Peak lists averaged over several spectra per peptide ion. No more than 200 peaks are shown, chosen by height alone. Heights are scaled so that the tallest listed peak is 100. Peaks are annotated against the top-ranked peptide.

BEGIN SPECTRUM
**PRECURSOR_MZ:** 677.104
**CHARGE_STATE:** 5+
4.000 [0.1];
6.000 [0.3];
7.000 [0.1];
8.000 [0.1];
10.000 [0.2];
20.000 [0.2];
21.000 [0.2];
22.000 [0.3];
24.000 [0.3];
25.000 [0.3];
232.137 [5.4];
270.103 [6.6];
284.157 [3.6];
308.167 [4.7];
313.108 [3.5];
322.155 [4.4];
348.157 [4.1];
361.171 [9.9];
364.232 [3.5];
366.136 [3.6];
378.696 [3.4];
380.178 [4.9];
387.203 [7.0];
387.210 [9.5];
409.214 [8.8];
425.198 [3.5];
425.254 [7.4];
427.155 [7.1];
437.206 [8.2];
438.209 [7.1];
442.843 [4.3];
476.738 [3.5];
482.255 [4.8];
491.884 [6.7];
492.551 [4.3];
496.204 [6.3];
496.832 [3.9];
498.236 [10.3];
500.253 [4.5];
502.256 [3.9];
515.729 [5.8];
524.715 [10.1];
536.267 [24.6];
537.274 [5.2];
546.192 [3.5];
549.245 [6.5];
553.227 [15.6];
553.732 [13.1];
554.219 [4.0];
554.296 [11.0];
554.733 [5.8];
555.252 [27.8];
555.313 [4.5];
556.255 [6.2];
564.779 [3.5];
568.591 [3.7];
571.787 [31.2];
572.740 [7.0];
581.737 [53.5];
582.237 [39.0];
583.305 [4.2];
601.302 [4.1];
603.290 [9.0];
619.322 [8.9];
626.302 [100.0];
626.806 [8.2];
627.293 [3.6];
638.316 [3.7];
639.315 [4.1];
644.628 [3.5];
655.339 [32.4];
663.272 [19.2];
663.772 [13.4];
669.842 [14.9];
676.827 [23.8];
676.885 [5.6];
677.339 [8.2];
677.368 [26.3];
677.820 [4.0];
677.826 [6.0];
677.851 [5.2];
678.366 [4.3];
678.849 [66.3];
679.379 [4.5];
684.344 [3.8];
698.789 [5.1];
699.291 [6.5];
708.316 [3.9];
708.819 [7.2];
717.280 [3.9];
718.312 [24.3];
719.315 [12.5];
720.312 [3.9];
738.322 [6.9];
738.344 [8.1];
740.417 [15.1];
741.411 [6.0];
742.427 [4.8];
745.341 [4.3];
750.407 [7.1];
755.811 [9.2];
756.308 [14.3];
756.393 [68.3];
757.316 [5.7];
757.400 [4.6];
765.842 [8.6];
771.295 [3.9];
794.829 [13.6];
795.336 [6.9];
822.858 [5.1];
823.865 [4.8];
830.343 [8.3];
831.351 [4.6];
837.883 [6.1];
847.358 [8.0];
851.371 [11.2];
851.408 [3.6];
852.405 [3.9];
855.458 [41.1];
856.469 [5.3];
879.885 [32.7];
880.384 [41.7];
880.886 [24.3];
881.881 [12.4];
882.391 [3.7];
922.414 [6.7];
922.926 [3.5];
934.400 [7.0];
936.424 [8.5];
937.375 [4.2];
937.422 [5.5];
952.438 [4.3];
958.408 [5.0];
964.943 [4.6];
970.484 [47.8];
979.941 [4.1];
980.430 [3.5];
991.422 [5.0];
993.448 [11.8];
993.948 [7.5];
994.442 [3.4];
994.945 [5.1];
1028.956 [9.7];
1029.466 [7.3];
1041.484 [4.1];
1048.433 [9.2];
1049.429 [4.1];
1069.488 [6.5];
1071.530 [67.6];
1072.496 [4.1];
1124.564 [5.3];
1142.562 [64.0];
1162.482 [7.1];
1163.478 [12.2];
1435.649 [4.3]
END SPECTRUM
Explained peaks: y2 +GR (232.137), y3 +E (361.171), y4 +H (498.236), y5 +G (555.252), y6 +Y (718.312), y7 +E (847.358), y8 +S (934.400), y9 +G (991.422), y9^2 (496.204), y10 +G (1048.433), y10^2 (524.715), y11^2 +G (553.227), y12 +G (1162.482), y12^2 (581.737), y13^2 +Y (663.272), y14^2 +A (698.789), y16^2 +GG (755.811), b3 +VAH (308.167), b4 +E (437.206), b5 +V (536.267), b7 +GD (708.316), b9 +ER (993.448), b11^2 +PY (627.293), b12^2 +Y (708.819), b13^3 +G (491.884), b14^2 +G (765.842), b16^2 +GG (822.858), b17^2 +G (851.371), b18^2 +G (879.885), b19^2 +L (936.424), b20^2 +G (964.943), b22^2 +GA (1028.956), y7-NH3 (830.343), y12-H2O^2 (572.740), b10-H2O (1072.496), a4 (409.214), b5 iso1 (537.274), y11^2 iso1 (553.732), y5 iso1 (556.255), y12^2 iso1 (582.237), y13^2 iso1 (663.772), y14^2 iso1 (699.291), y6 iso1 (719.315), y6 iso2 (720.312), y16^2 iso1 (756.308), y7-NH3 iso1 (831.351), b18^2 iso1 (880.384), b18^2 iso2 (880.886), b9 iso1 (994.442), b22^2 iso1 (1029.466), y10 iso1 (1049.429)
Suggested sequence: VAHEVGDERPYYGGGGGGLGGAYGGGGSEYGHEGR, 0.99
Chemical formula: C144H205N45O51
Theoretical neutral mass: 3380.4831 Da
Share of listed intensity explained: 37%
Residues whose order the peaks leave open: V1-H3, G6-D7, E8-R9, P10-Y11, G34-R35

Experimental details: Sample from Zea mays. Fragment ions were generated by CID.